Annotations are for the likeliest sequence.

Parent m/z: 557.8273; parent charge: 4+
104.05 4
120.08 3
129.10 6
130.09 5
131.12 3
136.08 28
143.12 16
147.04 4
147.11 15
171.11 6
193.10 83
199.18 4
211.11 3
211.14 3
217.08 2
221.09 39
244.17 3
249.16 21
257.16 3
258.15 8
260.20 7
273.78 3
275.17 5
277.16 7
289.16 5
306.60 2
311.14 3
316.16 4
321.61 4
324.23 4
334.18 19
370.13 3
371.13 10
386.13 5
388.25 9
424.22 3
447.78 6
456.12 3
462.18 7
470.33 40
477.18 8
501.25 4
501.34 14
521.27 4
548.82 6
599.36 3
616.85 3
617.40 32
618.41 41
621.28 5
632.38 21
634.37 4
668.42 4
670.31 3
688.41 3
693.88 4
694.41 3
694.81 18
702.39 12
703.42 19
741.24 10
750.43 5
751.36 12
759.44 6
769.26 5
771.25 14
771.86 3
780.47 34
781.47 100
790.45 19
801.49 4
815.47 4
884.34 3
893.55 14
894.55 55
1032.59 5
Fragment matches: {"147.11": "y1 +K", "668.42": "y6", "1032.59": "y10", "616.85": "y12²⁺ +SL", "702.39": "y14²⁺ +GN", "815.47": "y16²⁺ +LL", "171.11": "b2 +GL", "129.10": "y1-H2O", "130.09": "y1-NH3", "693.88": "y14-NH3²⁺", "750.43": "y15-NH3²⁺", "694.41": "b7-H2O", "143.12": "a2", "244.17": "a3"}
Assignment: GLTDVILLGNSLGGHIGLLHTK
Conf.: 0.90
Calculated monoisotopic mass: 2227.2689 Da
Cleavages seen: 7 of 21
Protein: Alpha/beta hydrolase fold protein (Celly_2013, F0RDS4)
Protein positions: 81-102
Species: Cellulophaga lytica
Further peaks fit a co-eluting peptide: GYLYFPLIK (2+), giving b2 221.09, y2 260.20, b3 334.18, y4 470.33, y5 617.40, y6 780.47, y7 893.55

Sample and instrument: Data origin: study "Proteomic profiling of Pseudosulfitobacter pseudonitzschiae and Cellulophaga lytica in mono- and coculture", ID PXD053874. Organisms in this study: Cellulophaga lytica and Pseudosulfitobacter pseudonitzschiae. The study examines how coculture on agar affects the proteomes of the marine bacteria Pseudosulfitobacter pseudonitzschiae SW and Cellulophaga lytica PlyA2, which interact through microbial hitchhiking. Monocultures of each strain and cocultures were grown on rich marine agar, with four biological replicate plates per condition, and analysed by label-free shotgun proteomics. Experimental condition: material: cells from agar colonies; medium: RMAR agar (1.2% agar). Proteins were subjected to digestion with trypsin. Instrument: Orbitrap Exploris 480 (fragmentation by HCD).